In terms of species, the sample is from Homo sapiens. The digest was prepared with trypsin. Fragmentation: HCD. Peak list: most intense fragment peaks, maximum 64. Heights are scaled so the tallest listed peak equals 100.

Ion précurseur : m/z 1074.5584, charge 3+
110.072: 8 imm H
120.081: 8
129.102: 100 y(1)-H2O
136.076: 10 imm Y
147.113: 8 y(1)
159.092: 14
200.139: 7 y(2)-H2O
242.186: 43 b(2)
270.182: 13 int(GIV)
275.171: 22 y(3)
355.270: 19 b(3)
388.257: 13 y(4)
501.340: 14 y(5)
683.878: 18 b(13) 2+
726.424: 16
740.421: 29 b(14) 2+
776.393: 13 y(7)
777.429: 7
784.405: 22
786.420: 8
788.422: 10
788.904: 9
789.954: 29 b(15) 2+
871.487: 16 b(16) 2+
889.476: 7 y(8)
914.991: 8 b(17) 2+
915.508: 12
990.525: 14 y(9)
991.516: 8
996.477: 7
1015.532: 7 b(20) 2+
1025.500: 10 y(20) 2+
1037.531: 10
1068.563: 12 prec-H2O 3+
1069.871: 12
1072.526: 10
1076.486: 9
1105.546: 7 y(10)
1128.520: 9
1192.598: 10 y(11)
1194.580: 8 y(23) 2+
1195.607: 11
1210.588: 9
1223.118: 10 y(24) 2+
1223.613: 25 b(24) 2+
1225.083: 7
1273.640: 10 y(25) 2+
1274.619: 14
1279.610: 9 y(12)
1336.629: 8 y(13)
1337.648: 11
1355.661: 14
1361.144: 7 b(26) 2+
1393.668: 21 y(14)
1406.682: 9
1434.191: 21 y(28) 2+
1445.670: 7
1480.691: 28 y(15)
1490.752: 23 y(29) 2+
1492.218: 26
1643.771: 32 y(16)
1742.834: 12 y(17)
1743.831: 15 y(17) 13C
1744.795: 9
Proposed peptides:
  LKIGTYTGPLQHGIVYSGGSSDTIC[Carbamidomethyl]DLLGAK: 0.99
Mods: carbamidomethylation on C25 | Chemical formula: C142H229N37O46S | Calculated mass: 3220.6438 Da | Bond coverage: 22 of 30 | Protein match: Cytosolic purine 5'-nucleotidase (NT5C2, P49902) | Neutral mass: 3220.653 Da | Order taken from the database: L1-K2, G4-Y6, P9-Q11, H12-G13, C25-D26, G29-A30